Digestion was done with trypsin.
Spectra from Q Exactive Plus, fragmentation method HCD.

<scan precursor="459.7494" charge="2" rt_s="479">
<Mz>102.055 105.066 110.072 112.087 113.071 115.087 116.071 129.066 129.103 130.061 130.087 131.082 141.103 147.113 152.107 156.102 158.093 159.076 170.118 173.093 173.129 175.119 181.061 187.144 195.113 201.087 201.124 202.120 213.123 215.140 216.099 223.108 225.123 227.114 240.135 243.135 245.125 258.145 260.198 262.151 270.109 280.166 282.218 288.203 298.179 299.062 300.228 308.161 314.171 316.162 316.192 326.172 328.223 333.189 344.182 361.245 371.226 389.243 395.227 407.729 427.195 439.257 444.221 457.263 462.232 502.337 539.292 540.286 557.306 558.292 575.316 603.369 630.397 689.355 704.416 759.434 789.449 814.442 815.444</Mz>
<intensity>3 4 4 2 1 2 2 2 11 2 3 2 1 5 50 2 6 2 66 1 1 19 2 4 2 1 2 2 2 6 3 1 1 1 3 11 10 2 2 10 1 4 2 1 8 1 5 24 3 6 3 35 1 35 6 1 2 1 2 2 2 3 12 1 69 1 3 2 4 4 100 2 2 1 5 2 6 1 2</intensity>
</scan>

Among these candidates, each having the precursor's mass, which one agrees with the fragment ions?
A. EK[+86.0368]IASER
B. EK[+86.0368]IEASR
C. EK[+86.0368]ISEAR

Option: B; peptide: EK[+86.0368]IEASR.

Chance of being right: 90%
Fragment assignments:
175.119 y1
262.151 y2
333.189 y3
462.232 y4
575.316 y5
789.449 y6
395.227 y6^2+
344.182 b2
457.263 b3
158.093 y1-17
245.125 y2-17
316.162 y3-17
444.221 y4-18
223.108 y4-17^2+
557.306 y5-18
558.292 y5-17
326.172 b2-18
439.257 b3-18
102.055 a1
131.082 internal AS-28
159.076 internal AS
173.093 internal EA-28
201.087 internal EA
215.140 internal IE-28
225.123 internal IE-18
243.135 internal IE
300.228 internal K[+86.0368]I-28
314.171 internal IEA
328.223 internal K[+86.0368]I
112.087 R-17 immonium